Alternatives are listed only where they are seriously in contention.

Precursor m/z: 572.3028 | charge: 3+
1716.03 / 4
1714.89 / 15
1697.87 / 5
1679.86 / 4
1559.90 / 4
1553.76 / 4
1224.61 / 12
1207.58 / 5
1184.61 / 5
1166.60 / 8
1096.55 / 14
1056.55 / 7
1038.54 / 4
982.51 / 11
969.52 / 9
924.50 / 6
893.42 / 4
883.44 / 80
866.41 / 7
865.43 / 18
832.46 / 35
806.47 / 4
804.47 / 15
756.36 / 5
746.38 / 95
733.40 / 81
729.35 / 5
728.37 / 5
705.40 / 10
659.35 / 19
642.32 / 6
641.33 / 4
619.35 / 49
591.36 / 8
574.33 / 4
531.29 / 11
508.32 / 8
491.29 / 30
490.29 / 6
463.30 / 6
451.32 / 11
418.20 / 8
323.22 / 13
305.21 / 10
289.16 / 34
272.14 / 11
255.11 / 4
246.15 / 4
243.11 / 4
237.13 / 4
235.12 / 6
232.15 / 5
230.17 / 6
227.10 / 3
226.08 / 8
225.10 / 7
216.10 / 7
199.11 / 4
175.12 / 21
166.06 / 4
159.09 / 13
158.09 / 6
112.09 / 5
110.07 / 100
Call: [+304.2071]-WQNVHSQIENR (confidence 99%)
PTMs: a TMTpro tag on the N-terminus
Calculated mass: 1713.8872 Da
Intensity explained: 87%
Bonds covered: 10 of 10
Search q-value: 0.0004
Precursor neutral mass: 1713.887 Da
Residues whose order the peaks leave open: none
Peak assignments:
mz,ion
175.12,y1 +R
289.16,y2 +N
418.20,y3 +E
531.29,y4 +I
659.35,y5 +Q
746.38,y6 +S
883.44,y7 +H
982.51,y8 +V
1096.55,y9 +N
1224.61,y10 +Q
491.29,b1 +[+304.2071]-W
619.35,b2 +Q
733.40,b3 +N
832.46,b4 +V
969.52,b5 +H
1056.55,b6 +S
1184.61,b7 +Q
158.09,y1-NH3
272.14,y2-NH3
641.33,y5-H2O
642.32,y5-NH3
728.37,y6-H2O
729.35,y6-NH3
865.43,y7-H2O
866.41,y7-NH3
1207.58,y10-NH3
1038.54,b6-H2O
1166.60,b7-H2O
463.30,a1
591.36,a2
705.40,a3
804.47,a4
1714.89,prec
216.10,internal SQ
225.10,internal HS
237.13,internal VH
243.11,internal QN
110.07,immonium H
112.09,immonium R-NH3
159.09,immonium W
305.21,intact tag

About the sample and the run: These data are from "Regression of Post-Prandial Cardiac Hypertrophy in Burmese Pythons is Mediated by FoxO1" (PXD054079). This sample is of Python bivittatus origin. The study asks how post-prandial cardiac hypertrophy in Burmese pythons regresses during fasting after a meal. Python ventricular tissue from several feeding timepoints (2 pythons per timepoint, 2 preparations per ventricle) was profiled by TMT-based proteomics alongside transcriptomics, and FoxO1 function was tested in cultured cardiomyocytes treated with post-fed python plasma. Conditions of this sample: material: heart ventricle tissue; mixed: pooled feeding timepoints (TMT multiplex). Peptides were produced with trypsin as the protease. The peptides were measured on Q Exactive HF-X. Where isotope peaks gave a fragment's charge, it was converted to its singly charged m/z.